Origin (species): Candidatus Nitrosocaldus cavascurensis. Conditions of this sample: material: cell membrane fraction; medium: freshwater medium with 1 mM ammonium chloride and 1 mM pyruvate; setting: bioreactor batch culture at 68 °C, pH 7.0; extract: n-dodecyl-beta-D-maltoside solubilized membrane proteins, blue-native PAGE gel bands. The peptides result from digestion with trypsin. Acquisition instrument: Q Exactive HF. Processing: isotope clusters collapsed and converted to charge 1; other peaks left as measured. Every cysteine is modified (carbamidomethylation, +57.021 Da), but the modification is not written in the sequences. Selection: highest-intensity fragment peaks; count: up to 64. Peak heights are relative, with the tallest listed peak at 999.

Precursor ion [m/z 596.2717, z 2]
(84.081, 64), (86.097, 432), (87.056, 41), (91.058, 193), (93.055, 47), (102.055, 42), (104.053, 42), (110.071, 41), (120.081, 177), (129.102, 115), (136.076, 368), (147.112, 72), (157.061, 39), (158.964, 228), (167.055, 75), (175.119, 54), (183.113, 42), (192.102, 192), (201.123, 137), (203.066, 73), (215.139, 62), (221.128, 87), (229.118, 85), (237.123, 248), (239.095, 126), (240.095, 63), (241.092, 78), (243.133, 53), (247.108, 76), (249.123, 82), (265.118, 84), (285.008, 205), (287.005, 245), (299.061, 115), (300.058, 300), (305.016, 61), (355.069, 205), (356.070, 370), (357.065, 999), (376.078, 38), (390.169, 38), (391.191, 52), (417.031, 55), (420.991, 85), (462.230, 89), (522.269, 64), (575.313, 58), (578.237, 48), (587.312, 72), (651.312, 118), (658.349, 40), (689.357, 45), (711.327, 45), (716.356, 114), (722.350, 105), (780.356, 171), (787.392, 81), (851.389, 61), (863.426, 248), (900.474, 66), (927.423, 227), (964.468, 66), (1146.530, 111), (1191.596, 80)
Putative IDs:
#1 YTFEELM[Oxidation]SR 0.99
Elemental formula: C52H78N12O18S | Calculated monoisotopic mass: 1190.5278 Da | Mass error: +0.9 ppm | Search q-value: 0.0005 | Source protein: Putative radical SAM domain protein (NCAV_0882, A0A2K5AR36) | Location: 127-135 | Species: Candidatus Nitrosocaldus
Fragment matches:
86.097,imm(L/I)
136.076,imm(Y)
863.426,y_7-CH4SO
237.123,a_2
927.423,y_7
120.081,imm(F)
780.356,y_6
651.312,y_5
716.356,y_6-CH4SO
265.118,b_2
247.108,b_2-H2O
587.312,y_5-CH4SO
964.468,y_8-CH4SO
522.269,y_4
175.119,y_1
104.053,imm(M)
102.055,imm(E)
390.169,internal ELM[Oxidation]